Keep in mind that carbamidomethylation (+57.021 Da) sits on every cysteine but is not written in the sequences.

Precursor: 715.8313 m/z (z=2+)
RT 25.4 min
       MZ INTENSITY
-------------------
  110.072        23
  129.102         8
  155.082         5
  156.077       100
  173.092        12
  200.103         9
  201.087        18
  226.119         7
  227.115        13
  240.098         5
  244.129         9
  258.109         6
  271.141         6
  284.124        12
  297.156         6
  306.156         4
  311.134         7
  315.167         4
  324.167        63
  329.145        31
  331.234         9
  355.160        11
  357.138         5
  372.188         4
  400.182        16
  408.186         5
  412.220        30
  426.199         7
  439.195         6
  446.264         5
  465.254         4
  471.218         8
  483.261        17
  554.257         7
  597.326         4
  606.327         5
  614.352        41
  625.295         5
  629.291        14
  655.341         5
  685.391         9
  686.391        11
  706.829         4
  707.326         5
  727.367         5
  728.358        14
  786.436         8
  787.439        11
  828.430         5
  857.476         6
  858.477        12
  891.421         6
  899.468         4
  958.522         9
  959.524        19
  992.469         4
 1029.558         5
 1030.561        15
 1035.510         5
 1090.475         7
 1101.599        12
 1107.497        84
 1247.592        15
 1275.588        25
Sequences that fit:
1) RDEVEVYTDPAH, 0.99
Elemental formula: C61H91N17O23 | Theoretical neutral mass: 1429.6474 Da | Error: +0.5 ppm | Explained intensity: 47% | Observed mass: 1429.648 Da
Marked peaks: 110.072 imm(H); 156.077 y1+; 227.115 y2+; 284.124 internal-DPA; 306.156 y3-H2O+; 324.167 y3+; 439.195 y4+; 554.257 b9++; 629.291 b5+; 706.829 parent-H2O++; 707.326 parent-H2O++ iso1; 728.358 b6+; 891.421 b7+; 992.469 b8+; 1090.475 b9-NH3+; 1107.497 b9+; 1247.592 a11+; 1275.588 b11+
Probable second peptide in the scan: AEQAATATAPADKAL, 2+, precursor 714.87. Ions: 201.087 b2+; 329.145 b3+; 331.234 y3+; 400.182 b4+; 446.264 y4+; 471.218 b5+; 614.352 y6+; 685.391 y7+; 786.436 y8+; 857.476 y9+; 958.522 y10+; 1029.558 y11+

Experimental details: Sample conditions: run type: standard. Frag. method: HCD. No biological sample was used; the peptides were synthesised.